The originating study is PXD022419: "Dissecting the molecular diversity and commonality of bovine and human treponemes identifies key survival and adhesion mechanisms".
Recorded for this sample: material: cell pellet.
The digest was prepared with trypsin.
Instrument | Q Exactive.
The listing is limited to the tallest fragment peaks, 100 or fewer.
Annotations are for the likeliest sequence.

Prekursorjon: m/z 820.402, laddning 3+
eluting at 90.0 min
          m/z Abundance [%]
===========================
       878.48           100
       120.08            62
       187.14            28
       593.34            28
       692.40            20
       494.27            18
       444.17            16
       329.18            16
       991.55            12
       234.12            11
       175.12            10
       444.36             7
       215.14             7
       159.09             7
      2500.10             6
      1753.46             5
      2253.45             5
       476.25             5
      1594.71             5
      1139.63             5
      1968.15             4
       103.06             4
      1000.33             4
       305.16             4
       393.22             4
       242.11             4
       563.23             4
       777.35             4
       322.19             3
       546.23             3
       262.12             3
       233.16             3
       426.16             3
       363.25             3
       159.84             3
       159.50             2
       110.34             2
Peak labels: 175.12 y1; 322.19 y2; 393.22 y3; 494.27 y4; 593.34 y5; 692.40 y6; 878.48 y8; 991.55 y9; 215.14 b2; 329.18 b3; 476.25 b4; 777.35 b6; 305.16 y2-NH3; 187.14 a2; 234.12 internal NF-CO; 242.11 internal PGS; 262.12 internal NF; 444.17 internal PGSSD; 120.08 immonium F; 159.09 immonium W
Sequence: TINFWDTPGSSDFIGEVVTAFR
Posterior probability: 0.99
Modifications: none
Formula: C113H163N27O35
Backbone bonds with an ion: 12 of 21
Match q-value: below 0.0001
Protein match: Elongation factor G (fusA, A0A0B7GUM4)
Neutral mass: 2458.184 Da
Stretches of unproven order: T1-I2, W5-D6, T7-F13, G15-E16